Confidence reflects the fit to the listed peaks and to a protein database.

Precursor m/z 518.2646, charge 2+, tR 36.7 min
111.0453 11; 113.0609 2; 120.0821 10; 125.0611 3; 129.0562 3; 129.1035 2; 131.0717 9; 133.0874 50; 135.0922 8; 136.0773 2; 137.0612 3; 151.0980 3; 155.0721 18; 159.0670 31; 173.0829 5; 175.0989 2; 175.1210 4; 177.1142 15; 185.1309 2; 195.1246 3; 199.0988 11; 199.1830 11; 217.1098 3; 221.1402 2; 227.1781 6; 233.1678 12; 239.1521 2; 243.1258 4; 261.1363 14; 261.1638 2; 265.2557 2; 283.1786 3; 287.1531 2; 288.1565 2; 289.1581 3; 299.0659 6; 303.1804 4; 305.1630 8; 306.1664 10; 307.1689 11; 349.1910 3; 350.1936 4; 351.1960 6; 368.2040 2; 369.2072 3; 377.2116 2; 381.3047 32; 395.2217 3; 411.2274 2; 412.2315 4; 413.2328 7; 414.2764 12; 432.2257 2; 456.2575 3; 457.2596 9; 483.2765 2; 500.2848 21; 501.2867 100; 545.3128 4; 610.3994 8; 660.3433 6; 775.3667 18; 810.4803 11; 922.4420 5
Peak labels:
775.3667	y_6
233.1678	a_2
120.0821	F immonium
660.3433	y_5
922.4420	y_7
545.3128	y_4
303.1804	y_2
175.1210	y_1
432.2257	y_3
261.1638	b_2
Suggested sequence: LFDDLEQR (high, 90%)
PTMs: none | Calculated mass: 1034.5033 Da | Mass error: +11.0 ppm | Share of listed intensity explained: 12% | Bond coverage: 7 of 7 | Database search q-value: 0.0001 | Residues whose order the peaks leave open: none

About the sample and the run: The digesting enzyme was trypsin. Peptides were fragmented with HCD and the spectra were recorded on Orbitrap Fusion.